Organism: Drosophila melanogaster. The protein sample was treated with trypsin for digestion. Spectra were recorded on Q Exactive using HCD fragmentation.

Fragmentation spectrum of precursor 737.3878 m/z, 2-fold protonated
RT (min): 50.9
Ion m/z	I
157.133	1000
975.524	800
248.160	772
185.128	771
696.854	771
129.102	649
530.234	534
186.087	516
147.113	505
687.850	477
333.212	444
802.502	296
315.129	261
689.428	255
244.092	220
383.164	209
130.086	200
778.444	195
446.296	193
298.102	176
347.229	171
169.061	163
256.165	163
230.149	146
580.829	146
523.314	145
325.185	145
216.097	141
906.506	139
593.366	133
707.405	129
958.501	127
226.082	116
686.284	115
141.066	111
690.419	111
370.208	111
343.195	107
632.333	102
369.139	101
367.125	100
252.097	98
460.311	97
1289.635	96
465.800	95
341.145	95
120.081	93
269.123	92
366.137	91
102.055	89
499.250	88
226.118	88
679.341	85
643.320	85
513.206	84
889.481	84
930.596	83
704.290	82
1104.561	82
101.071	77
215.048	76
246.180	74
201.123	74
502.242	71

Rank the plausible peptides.
QIQEGNNTKNVTK
Est. probability: 99%
Alternatives: n/a

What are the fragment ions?
a1 (101.071); imm. E (102.055); y1-H2O (129.102); y1-NH3 (130.086); y1 (147.113); y2-H2O (230.149); y2 (248.160); int QEG (315.129); y3 (347.229); b3 (370.208); b4 (499.250); y6 (690.419); y9-NH3 (958.501); y9 (975.524); y10 (1104.561)

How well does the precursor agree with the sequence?
The calculated m/z comes out at 737.3864, for an error of +1.8 ppm.

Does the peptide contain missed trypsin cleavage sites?
1 left uncut: after K9.

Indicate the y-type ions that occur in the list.
y1, y2, y3, y6, y9 and y10.

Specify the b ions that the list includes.
b3 and b4.